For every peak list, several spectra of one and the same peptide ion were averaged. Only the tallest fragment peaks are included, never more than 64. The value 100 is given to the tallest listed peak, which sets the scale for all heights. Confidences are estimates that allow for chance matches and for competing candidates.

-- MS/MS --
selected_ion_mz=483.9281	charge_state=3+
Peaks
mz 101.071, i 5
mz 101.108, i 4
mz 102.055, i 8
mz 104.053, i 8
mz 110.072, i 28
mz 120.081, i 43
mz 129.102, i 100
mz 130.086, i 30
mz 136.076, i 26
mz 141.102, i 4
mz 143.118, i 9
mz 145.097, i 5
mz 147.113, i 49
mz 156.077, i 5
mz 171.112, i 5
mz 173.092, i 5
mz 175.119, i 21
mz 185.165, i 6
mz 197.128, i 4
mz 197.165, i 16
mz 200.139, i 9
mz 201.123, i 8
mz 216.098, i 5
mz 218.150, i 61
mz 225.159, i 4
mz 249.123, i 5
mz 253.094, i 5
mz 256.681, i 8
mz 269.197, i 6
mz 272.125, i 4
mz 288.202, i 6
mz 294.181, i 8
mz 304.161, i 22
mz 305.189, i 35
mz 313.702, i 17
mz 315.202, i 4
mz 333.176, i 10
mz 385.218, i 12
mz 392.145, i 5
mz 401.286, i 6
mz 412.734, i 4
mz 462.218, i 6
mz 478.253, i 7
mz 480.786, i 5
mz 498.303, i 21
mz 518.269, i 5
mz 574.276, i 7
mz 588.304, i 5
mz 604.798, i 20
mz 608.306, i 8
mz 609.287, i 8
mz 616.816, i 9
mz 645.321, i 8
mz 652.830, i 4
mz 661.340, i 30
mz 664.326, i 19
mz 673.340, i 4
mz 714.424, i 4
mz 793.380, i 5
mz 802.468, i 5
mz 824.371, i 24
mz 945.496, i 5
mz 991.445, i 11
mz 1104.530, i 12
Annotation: y1-H2O = 129.10; y2 = 218.15; y1 = 147.11; imm. F = 120.08; b5-NH3(2+) = 305.19; y1-NH3 = 130.09; y11(2+) = 661.34; y7 = 824.37; int. IIRN[Deamidated] = 498.30; y10(2+) = 604.80; b5(2+) = 313.70; int. IRN[Deamidated] = 385.22; y3 = 333.18; y2-H2O = 200.14; b10(2+) = 616.82; y2-NH3 = 201.12; y5 = 609.29; b10-NH3(2+) = 608.31; imm. E = 102.06; precursor-NH3(3+) = 478.25; y4 = 462.22; int. FED = 392.15; int. TN = 216.10; y11-NH3(2+) = 652.83; a1 = 101.11; b7-NH3(2+) = 412.73; b2-NH3 = 225.16
Potential peptides:
1. KIIRN[Deamidated]TNFEDAK 0.90
2. KIIRNTN[Deamidated]FEDAK 0.05
The fragments leave the site open.
Mods: deamidation on N5
Molecular formula: C63H104N18O21
Matched intensity: 63%
Cleavages seen: 8 of 11
Protein: Phosphoenolpyruvate-protein phosphotransferase (ptsI, P08839)
Species: Escherichia coli
Residues the ladder does not order: I3-N5, T6-N7

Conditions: Biological source: Escherichia coli. Fragmented by HCD.